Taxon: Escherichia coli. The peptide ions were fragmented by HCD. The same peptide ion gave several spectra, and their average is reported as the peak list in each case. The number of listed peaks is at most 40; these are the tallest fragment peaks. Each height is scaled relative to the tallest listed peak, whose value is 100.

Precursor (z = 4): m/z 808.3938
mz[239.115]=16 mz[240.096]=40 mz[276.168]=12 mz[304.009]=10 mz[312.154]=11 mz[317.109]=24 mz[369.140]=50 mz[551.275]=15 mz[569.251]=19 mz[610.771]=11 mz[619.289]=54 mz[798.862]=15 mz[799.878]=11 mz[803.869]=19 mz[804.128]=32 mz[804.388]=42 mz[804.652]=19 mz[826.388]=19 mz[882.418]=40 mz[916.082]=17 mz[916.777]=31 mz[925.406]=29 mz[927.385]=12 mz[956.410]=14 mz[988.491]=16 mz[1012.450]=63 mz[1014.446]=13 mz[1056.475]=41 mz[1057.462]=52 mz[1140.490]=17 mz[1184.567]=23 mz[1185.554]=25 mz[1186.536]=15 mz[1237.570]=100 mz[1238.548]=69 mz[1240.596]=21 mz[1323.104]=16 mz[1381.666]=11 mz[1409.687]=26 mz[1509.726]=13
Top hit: QQEVTPAGTSIRYEASFKPQSGGMEQTFR [very likely]
Modified residues: none
Monoisotopic mass: 3229.5462 Da
Matched intensity: 60%
Backbone bonds with an ion: 8 of 28
Protein match: Uncharacterized protein YhhM (yhhM, P37615)
Position in protein: 60-88
Protein's organism: Escherichia coli
Order not shown by the fragments: Q1-V4, P6-A7, G8-K18, G22-E25, Q26-R29
Ions assigned: b2-H2O = 239.115, b2-NH3 = 240.096, internal-FK = 276.168, b3-NH3 = 369.140, y4 = 551.275, b5-NH3 = 569.251, y11-NH3(2+) = 610.771, y11(2+) = 619.289, precursor-H2O(4+) = 803.869, precursor-NH3(4+) = 804.128, precursor-NH3(4+) isotope = 804.388, precursor-NH3(4+) 2nd isotope = 804.652, y22(3+) = 826.388, y24(3+) = 882.418, y25(3+) = 916.082, y8 = 925.406, b18-H2O(2+) = 988.491, y9 = 1012.450, y10 = 1140.490, y11 = 1237.570, y24(2+) = 1323.104